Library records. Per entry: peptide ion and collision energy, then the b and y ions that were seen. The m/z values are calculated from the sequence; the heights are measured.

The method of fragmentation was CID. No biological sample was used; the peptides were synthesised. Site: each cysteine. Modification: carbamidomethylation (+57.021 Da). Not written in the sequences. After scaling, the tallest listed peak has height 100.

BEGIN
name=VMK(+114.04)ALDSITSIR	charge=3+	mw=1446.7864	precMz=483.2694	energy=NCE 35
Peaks
175.119 <1> = y1
231.116 <7> = b2
238.645 <6> = y4++
288.203 <5> = y2
295.187 <4> = y5++
329.191 <8> = b5++
338.703 <5> = y6++
375.235 <25> = y3
386.705 <12> = b6++
396.217 <3> = y7++
430.221 <8> = b7++
452.759 <2> = y8++
473.254 <42> = b3
476.283 <100> = y4
537.287 <18> = b9++
544.291 <3> = b4
580.803 <3> = b10++
589.367 <8> = y5
609.346 <21> = y10++
637.345 <1> = b11++
657.375 <9> = b5
674.866 <3> = y11++
676.399 <6> = y6
772.402 <9> = b6
791.426 <2> = y7
859.434 <9> = b7
972.518 <2> = b8
END

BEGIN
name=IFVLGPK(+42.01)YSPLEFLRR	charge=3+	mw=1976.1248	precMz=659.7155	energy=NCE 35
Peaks
261.160 <12> = b2
360.228 <17> = b3
360.711 <4> = y5++
417.253 <2> = y6++
473.312 <7> = b4
530.334 <5> = b5
572.824 <18> = b10++
724.406 <34> = y11++
752.917 <100> = y12++
809.459 <48> = y13++
858.993 <62> = y14++
932.528 <5> = y15++
END

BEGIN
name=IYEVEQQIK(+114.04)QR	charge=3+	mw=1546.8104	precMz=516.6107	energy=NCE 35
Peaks
175.119 <1> = y1
273.161 <1> = y3++
277.155 <20> = b2
303.178 <6> = y2
329.703 <2> = y4++
393.733 <2> = y5++
406.197 <5> = b3
457.762 <5> = y6++
505.266 <5> = b4
522.283 <1> = y7++
545.315 <14> = y3
571.817 <26> = y8++
634.308 <1> = b5
636.339 <100> = y9++
658.399 <6> = y4
717.870 <28> = y10++
762.367 <1> = b6
786.458 <3> = y5
890.425 <4> = b7
END

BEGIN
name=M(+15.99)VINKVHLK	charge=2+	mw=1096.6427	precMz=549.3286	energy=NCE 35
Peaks
247.111 <30> = b2
260.197 <30> = y2
360.195 <40> = b3
397.256 <35> = y3
419.734 <35> = b7++
426.277 <10> = y7++
474.238 <10> = b4
475.811 <15> = y8++
476.276 <75> = b8++
496.324 <45> = y4
602.333 <10> = b5
624.419 <15> = y5
701.401 <30> = b6
738.462 <70> = y6
838.460 <45> = b7
851.546 <100> = y7
950.615 <50> = y8
951.544 <60> = b8
END

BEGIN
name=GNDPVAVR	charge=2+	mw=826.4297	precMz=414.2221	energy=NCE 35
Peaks
172.072 <20> = b2
175.119 <19> = y1
271.176 <21> = y5++
274.187 <11> = y2
287.099 <51> = b3
328.690 <17> = y6++
345.224 <18> = y3
384.151 <2> = b4
385.711 <3> = y7++
444.293 <12> = y4
483.220 <7> = b5
541.346 <100> = y5
554.257 <6> = b6
653.325 <20> = b7
656.373 <42> = y6
END

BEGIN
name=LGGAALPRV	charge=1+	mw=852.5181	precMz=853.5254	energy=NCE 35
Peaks
274.187 <3> = y2
299.171 <5> = b4
370.208 <97> = b5
371.240 <71> = y3
483.293 <40> = b6
484.324 <19> = y4
555.361 <14> = y5
580.345 <5> = b7
626.398 <9> = y6
683.420 <49> = y7
736.446 <100> = b8
740.441 <8> = y8
END

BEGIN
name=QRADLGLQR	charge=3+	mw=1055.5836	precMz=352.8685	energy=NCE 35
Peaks
143.087 <9> = b2++
152.092 <2> = y2++
175.119 <10> = y1
208.634 <20> = y3++
236.119 <16> = b4++
237.145 <38> = y4++
285.167 <6> = b2
292.661 <40> = b5++
293.687 <14> = y5++
303.178 <100> = y2
321.172 <31> = b6++
377.714 <33> = b7++
386.719 <3> = y7++
416.262 <47> = y3
441.743 <6> = b8++
464.770 <3> = y8++
471.231 <34> = b4
473.283 <71> = y4
584.315 <26> = b5
586.367 <8> = y5
641.337 <20> = b6
END

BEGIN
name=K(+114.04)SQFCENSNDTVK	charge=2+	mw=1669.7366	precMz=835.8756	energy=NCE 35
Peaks
246.181 <1> = y2
330.177 <20> = b2
347.229 <22> = y3
458.236 <21> = b3
462.256 <18> = y4
533.727 <1> = y9++
576.299 <14> = y5
605.304 <29> = b4
607.261 <2> = y10++
662.765 <11> = b10++
663.331 <43> = y6
671.291 <3> = y11++
713.289 <8> = b11++
714.807 <3> = y12++
762.823 <12> = b12++
765.335 <22> = b5
777.374 <64> = y7
894.377 <26> = b6
906.416 <41> = y8
1008.420 <19> = b7
1066.447 <95> = y9
1095.452 <12> = b8
1209.495 <12> = b9
1213.515 <100> = y10
1324.522 <53> = b10
1341.574 <40> = y11
1425.570 <7> = b11
1428.606 <20> = y12
1524.638 <16> = b12
END

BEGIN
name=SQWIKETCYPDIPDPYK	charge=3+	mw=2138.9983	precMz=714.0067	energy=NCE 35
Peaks
216.098 <6> = b2
261.632 <2> = y4++
310.176 <1> = y2
402.177 <9> = b3
407.229 <13> = y3
437.227 <2> = b7++
472.740 <66> = y8++
515.261 <10> = b4
517.242 <8> = b8++
522.256 <2> = y4
554.271 <22> = y9++
598.774 <29> = b9++
619.309 <36> = y5
634.287 <5> = y10++
643.356 <4> = b5
647.300 <5> = b10++
684.811 <4> = y11++
704.814 <43> = b11++
732.393 <7> = y6
749.332 <1> = y12++
761.356 <17> = b12++
772.399 <2> = b6
809.882 <1> = b13++
813.379 <11> = y13++
847.420 <9> = y7
867.396 <5> = b14++
869.921 <22> = y14++
873.446 <4> = b7
944.472 <86> = y8
962.961 <100> = y15++
997.454 <3> = b16++
1033.477 <14> = b8
1107.536 <7> = y9
1196.541 <27> = b9
END

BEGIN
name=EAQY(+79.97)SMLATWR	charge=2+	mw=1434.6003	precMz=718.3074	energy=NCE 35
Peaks
329.146 <3> = b3
361.198 <37> = y2
389.207 <3> = y6++
462.246 <98> = y3
533.283 <100> = y4
554.238 <29> = y8++
572.175 <13> = b4
618.268 <47> = y9++
646.367 <42> = y5
653.786 <8> = y10++
659.207 <5> = b5
777.408 <18> = y6
790.248 <7> = b6
864.440 <29> = y7
903.332 <25> = b7
974.369 <19> = b8
1075.417 <10> = b9
1107.469 <22> = y8
1235.528 <1> = y9
1261.496 <4> = b10
END